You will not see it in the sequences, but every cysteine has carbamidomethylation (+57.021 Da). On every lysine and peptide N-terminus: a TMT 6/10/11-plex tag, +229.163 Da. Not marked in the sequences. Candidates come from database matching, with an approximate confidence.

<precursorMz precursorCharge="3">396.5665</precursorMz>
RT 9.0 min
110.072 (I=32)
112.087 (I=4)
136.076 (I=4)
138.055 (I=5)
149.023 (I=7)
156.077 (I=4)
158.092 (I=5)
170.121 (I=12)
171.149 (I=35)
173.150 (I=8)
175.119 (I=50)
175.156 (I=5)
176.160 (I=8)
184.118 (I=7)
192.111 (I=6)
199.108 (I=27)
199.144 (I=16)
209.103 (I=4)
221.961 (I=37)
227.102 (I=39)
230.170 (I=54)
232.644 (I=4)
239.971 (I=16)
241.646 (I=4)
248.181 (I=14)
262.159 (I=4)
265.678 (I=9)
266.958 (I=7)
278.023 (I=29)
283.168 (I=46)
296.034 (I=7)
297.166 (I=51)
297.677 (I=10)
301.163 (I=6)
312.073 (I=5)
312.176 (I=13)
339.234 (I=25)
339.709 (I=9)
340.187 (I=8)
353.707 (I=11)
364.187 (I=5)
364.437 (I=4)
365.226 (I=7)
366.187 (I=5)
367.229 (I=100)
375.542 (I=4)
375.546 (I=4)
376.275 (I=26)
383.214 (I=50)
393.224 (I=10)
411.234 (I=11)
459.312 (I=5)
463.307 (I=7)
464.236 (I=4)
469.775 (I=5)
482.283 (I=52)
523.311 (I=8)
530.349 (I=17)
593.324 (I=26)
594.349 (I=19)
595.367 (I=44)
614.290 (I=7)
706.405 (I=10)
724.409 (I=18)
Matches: {"HPEIVAHR": 0.99}
PTMs: only the fixed ones
Molecular formula: C50[13C]4H87N16[15N]O13
Precursor error: +0.2 ppm
Intensity explained: 62%
Bond coverage: 7 of 7
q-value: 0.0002
Neutral mass: 1186.678 Da
Stretches of unproven order: none
Assignments: 175.119 = y(1)+ +R, 312.176 = y(2)+ +H, 383.214 = y(3)+ +A, 192.111 = y(3)++, 482.283 = y(4)+ +V, 241.646 = y(4)++, 595.367 = y(5)+ +I, 724.409 = y(6)+ +E, 411.234 = y(7)++ +P, 367.229 = b(1)+ +H, 184.118 = b(1)++, 232.644 = b(2)++ +P, 593.324 = b(3)+ +E, 297.166 = b(3)++, 706.405 = b(4)+ +I, 353.707 = b(4)++, 158.092 = y(1)-NH3+, 366.187 = y(3)-NH3+, 339.234 = a(1)+, 594.349 = precursor++, 199.108 = PE-CO internal, 209.103 = AH internal, 227.102 = PE internal, 340.187 = PEI internal, 110.072 = immonium H, 112.087 = immonium R-NH3, 230.170 = intact tag

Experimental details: The biological material was derived from Oceanidesulfovibrio marinus. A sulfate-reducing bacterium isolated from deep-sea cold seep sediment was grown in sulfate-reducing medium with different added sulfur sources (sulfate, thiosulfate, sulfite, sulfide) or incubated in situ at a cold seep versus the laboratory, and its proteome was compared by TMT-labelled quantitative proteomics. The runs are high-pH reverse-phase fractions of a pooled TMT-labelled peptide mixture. The sample: run type: fraction series; strain: CS1; material: cells. The proteins underwent trypsin digestion. MS2 spectra: HCD, acquired on Q Exactive Plus.